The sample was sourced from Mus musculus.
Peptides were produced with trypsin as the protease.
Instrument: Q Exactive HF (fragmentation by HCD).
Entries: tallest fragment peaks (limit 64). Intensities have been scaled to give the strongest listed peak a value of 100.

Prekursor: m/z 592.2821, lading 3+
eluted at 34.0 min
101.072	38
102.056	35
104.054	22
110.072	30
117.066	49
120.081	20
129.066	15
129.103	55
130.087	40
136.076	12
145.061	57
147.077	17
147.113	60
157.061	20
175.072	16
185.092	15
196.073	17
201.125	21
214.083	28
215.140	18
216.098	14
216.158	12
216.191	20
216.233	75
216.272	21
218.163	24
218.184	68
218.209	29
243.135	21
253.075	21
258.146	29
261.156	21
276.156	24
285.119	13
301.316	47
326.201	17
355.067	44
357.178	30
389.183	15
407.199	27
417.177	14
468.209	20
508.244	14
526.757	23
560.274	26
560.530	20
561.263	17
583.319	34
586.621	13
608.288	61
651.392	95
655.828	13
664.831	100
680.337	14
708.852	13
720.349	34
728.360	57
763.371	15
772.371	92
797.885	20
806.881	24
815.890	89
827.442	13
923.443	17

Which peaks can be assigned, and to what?
y_1: 147.113
y_2: 276.156
y_3: 407.199
y_4: 508.244
y_6: 680.337
y_9^2: 526.757
y_10^2: 608.288
y_11^2: 664.831
y_13^2: 772.371
y_14^2: 815.890
b_2: 145.061
b_6: 560.274
y_1-18: 129.103
y_1-17: 130.087
y_2-18: 258.146
y_3-18: 389.183
y_11-18^2: 655.828
y_12-17^2: 720.349
y_13-18^2: 763.371
y_14-18^2: 806.881
b_3-18: 214.083
a_2: 117.066
internal-SS-28: 147.077
internal-SS-18: 157.061
internal-SS: 175.072
internal-SQ: 216.098
Q immonium: 101.072
E immonium: 102.056
M immonium: 104.054
Y immonium: 136.076

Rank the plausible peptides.
GSSSQLYRESATTMEK
Estimated confidence: 99%
Alternatives: none close

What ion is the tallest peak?
Peak at m/z 664.831, assigned y_11^2: the last 11 residues (LYRESATTMEK), charge 2+.

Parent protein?
HEAT repeat-containing protein 5B (Heatr5b, Q8C547), residues 1404 to 1419.

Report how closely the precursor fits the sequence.
Expected m/z 592.2807; deviation +2.3 ppm.